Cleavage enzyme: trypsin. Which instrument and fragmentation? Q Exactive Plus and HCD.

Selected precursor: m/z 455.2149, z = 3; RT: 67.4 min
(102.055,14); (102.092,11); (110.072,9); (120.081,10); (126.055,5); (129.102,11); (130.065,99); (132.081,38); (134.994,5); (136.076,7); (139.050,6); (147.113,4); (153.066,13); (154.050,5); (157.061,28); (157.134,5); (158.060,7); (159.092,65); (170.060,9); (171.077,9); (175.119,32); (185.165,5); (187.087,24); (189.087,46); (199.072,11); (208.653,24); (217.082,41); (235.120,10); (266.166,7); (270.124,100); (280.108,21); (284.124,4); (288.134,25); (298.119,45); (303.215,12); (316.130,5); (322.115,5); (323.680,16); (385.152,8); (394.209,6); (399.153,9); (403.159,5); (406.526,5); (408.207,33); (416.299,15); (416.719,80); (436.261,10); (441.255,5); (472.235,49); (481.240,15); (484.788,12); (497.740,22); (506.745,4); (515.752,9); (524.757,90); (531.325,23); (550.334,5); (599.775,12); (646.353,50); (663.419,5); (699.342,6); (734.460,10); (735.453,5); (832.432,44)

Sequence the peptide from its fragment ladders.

Precursor neutral mass is 1362.623 Da (m/z 455.2149, charge state 3+).

The y ions, taken from the C-terminus, build up from water plus a proton (19.018):
y1 175.119: +156.101 = R
y2 303.215: +128.096 = K
y3 416.299: +113.084 = L/I
y4 531.325: +115.026 = D
y5 646.353: +115.028 = D
y6 832.432: +186.079 = W
From the final y ion to the whole peptide (MH+): 531.20 = an unassigned stretch

Take a proton (1.007) as the start and read the b series from the N-terminus:
b2 316.130: +315.123 = a gap that fits E + W (order open)
b3 403.159: +87.029 = S

Across the two ladders, b 403.159 to the complement of y 832.432: 129.05 = E

These singly charged ions give only part of the sequence: <gap 315.123>SEWDDLKR. L = Leu or Ile.

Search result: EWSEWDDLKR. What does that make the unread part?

EW weighs 315.122, for the gap of 315.123.
The peptide's calculated mass is 1362.620 Da.

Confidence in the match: very high, 99%
Peak annotations: 524.757 (y8++) | 416.719 (y6++) | 159.092 (Imm-W) | 646.353 (y5) | 472.235 (y7-H2O++) | 189.087 (internal SE-CO) | 298.119 (b2-H2O) | 832.432 (y6) | 217.082 (internal SE) | 408.207 (y6-NH3++) | 175.119 (y1) | 288.134 (a2) | 208.653 (y3++) | 531.325 (y4) | 323.680 (y5++) | 416.299 (y3) | 481.240 (y7++) | 102.055 (a1) | 303.215 (y2) | 199.072 (internal SE-H2O) | 515.752 (y8-H2O++) | 385.152 (b3-H2O) | 266.166 (y4++) | 316.130 (b2) | 403.159 (b3)